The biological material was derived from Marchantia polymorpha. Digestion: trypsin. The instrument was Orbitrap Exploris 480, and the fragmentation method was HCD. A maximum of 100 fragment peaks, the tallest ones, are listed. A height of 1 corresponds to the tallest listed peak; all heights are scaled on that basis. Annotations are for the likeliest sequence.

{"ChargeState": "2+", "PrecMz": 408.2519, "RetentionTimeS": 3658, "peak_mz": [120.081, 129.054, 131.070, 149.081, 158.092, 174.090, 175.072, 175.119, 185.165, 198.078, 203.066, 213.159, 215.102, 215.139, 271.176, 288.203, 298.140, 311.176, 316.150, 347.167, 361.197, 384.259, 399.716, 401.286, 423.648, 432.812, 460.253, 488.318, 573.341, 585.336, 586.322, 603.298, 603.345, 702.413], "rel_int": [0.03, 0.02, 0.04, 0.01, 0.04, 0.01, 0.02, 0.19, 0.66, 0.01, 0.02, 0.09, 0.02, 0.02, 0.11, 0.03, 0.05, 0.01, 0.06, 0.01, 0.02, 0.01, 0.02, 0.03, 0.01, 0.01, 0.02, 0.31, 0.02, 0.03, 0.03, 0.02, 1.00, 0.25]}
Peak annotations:
* 158.092 = y1-NH3
* 175.072 = internal-DS-CO
* 175.119 = y1
* 185.165 = a2
* 203.066 = internal-DS
* 213.159 = b2
* 215.102 = internal-VD
* 271.176 = y2-NH3
* 288.203 = y2
* 298.140 = internal-DSI-H2O
* 316.150 = internal-DSI
* 384.259 = y3-NH3
* 401.286 = y3
* 488.318 = y4
* 585.336 = y5-H2O
* 586.322 = y5-NH3
* 603.345 = y5
* 702.413 = y6
Peptide call: LVDSILR, 99%
Formula: C36H66N10O11; Calculated monoisotopic mass: 814.4913 Da; Precursor mass error: -2.5 ppm; Backbone bonds with an ion: 6 of 6; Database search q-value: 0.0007; From protein: G domain-containing protein (AXG93_509s1460, A0A176WAI1); Residues: 809-815; Organism: Marchantia polymorpha; Measured neutral mass: 814.489 Da